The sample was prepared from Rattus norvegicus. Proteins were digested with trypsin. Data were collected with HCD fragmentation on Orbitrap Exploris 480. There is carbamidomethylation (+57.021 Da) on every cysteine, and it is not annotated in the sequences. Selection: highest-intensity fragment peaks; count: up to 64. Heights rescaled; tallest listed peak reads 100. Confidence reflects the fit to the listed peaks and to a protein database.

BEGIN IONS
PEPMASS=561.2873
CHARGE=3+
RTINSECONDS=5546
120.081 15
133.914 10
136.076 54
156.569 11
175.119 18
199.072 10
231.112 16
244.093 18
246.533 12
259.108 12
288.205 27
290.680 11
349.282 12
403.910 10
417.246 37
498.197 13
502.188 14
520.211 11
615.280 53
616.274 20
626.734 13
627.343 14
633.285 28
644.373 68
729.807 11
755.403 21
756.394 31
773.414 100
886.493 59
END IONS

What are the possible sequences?
EFENLYIENLELR, 0.99

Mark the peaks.
175.119 → y1
288.205 → y2
417.246 → y3
644.373 → y5
773.414 → y6
886.493 → y7
520.211 → b4
633.285 → b5
627.343 → y5-NH3
755.403 → y6-H2O
756.394 → y6-NH3
259.108 → b2-H2O
502.188 → b4-H2O
615.280 → b5-H2O
244.093 → int(EN)
120.081 → F immonium
136.076 → Y immonium